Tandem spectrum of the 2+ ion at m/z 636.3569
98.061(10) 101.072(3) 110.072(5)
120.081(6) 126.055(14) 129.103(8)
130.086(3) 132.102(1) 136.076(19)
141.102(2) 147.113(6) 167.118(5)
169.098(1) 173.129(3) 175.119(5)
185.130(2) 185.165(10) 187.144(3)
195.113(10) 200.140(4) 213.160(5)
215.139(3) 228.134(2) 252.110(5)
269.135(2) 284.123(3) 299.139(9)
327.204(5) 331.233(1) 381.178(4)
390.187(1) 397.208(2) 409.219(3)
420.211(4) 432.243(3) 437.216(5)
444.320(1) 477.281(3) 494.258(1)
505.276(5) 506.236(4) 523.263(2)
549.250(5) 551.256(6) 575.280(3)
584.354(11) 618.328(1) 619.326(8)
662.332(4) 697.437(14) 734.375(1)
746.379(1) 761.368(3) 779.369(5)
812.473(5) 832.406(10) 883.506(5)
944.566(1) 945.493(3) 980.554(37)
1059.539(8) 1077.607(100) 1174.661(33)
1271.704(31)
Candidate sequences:
1. PPPPADLPLAQR	confident, 99%
Chemical formula: C58H94N16O16; Theoretical neutral mass: 1270.7034 Da; Precursor error: -3.2 ppm; Observed mass: 1270.699 Da; Specificity: one end was not made by the enzyme; Order taken from the database: A5-D6, P8-Q11
Interpreted peaks:
101.072 imm(Q)
141.102 internal-PA-CO
167.118 a_2
169.098 internal-PA
175.119 y_1
185.130 internal-LA
195.113 b_2
284.123 internal-PAD
381.178 internal-PPAD
397.208 internal-PADL
575.280 b_6
584.354 y_5
697.437 y_6
883.506 y_8
980.554 y_9
1077.607 y_10
1174.661 y_11

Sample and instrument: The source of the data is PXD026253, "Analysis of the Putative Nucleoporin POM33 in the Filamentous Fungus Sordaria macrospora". The specimen is from Sordaria macrospora. Mycelium grown 3 d in liquid BMM; anti-TagRFP-T immunoprecipitation on Protein G Dynabeads; SDS-PAGE, lanes cut into 4 pieces, tryptic in-gel digestion, C18 StageTips; nanoLC C18 94 min gradient, Q Exactive HF, top10 HCD DDA; MaxQuant LFQ. The sample: material: mycelium; medium: biomalt maize medium (BMM), liquid; time: 3 days growth; extract: anti-TagRFP-T pulldown, in-gel tryptic digest. Digestion: trypsin. The instrument in this experiment was Q Exactive HF. Charge deconvolution was applied to those fragments whose charge was readable.